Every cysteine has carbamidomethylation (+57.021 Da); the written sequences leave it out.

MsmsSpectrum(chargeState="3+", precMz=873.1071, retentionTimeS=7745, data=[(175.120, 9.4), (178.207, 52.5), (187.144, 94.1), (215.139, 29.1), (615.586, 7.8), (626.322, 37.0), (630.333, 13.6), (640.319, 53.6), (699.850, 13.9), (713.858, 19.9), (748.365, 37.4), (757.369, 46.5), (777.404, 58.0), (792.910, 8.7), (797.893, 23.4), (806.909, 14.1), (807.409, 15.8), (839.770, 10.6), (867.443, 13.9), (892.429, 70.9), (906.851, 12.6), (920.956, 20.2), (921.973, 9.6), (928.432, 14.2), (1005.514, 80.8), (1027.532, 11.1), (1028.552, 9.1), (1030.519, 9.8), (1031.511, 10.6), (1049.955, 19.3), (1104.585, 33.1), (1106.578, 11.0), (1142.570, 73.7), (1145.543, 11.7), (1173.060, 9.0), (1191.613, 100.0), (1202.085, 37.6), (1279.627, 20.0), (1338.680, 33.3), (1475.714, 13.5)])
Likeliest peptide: TILDDLRAEDHFSVIDFNQNVR
Confidence: 99%
Other candidates: none close
Modifications: none
Monoisotopic mass: 2616.2932 Da
Precursor mass error: +2.4 ppm
Matched intensity: 78%
Bonds covered: 13 of 21
Neutral mass: 2616.299 Da
Order taken from the database: T1-I2, L6-E9, N18-V21
Assignments:
mz,ion
175.120,y1
187.144,a2
215.139,b2
630.333,y5
640.319,b11^2+
713.858,b12^2+
748.365,b13-18^2+
757.369,b13^2+
777.404,y6
797.893,b14-18^2+
806.909,b14^2+
807.409,b14^2+ 13C
892.429,y7
920.956,b16^2+
1005.514,y8
1027.532,b9
1030.519,y17^2+
1104.585,y9
1142.570,b10
1145.543,y19^2+
1191.613,y10
1202.085,y20^2+
1279.627,b11
1338.680,y11

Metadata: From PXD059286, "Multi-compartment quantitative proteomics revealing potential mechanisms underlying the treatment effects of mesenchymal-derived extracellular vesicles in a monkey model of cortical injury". The biological material was derived from Macaca mulatta. The sample: material: depleted plasma; health: cortical injury of primary motor cortex; time: 14 days after injury (before second infusion). Protein digestion was performed with trypsin. Spectra from Orbitrap Fusion Lumos, fragmentation method HCD.